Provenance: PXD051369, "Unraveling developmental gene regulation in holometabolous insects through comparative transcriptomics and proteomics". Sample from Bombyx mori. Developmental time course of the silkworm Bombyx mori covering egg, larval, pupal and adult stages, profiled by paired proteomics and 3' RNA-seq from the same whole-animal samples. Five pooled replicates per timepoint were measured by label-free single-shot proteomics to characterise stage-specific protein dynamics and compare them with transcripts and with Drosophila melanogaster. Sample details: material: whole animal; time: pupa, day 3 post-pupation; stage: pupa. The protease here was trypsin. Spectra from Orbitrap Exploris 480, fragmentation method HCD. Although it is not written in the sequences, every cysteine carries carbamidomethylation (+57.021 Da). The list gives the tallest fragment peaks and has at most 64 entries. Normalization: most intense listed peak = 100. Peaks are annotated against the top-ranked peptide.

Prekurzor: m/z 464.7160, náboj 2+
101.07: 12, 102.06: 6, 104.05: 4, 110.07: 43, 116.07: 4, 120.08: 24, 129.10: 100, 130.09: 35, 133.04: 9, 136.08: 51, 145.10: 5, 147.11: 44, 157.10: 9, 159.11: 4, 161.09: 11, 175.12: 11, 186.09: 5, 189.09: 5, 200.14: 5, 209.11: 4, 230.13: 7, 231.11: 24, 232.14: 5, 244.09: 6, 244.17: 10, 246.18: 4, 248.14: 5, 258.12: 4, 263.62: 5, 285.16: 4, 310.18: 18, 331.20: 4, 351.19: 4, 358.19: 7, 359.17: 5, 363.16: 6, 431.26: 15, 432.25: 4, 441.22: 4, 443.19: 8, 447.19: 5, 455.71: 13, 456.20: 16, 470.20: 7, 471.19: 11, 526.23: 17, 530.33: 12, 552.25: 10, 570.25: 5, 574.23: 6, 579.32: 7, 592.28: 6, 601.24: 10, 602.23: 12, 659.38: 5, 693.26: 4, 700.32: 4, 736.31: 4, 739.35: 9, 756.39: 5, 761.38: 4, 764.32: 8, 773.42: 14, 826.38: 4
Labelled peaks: 129.10 is y1-H2O | 136.08 is imm(Y) | 147.11 is y1 | 130.09 is y1-NH3 | 310.18 is y2 | 456.20 is precursor-NH3++ | 455.71 is precursor-H2O++ | 101.07 is a1 | 602.23 is b5-NH3 | 471.19 is b4-NH3 | 601.24 is b5-H2O | 552.25 is y4-H2O | 470.20 is b4-H2O | 102.06 is imm(E) | 200.14 is a2 | 104.05 is imm(M) | 441.22 is y3
Proposed sequence: QVMEMYK (98%)
Monoisotopic mass: 927.4194 Da
Precursor mass error: -2.1 ppm
Matched intensity: 48%
Cleavages seen: 3 of 6
Residues whose order the peaks leave open: Q1-E4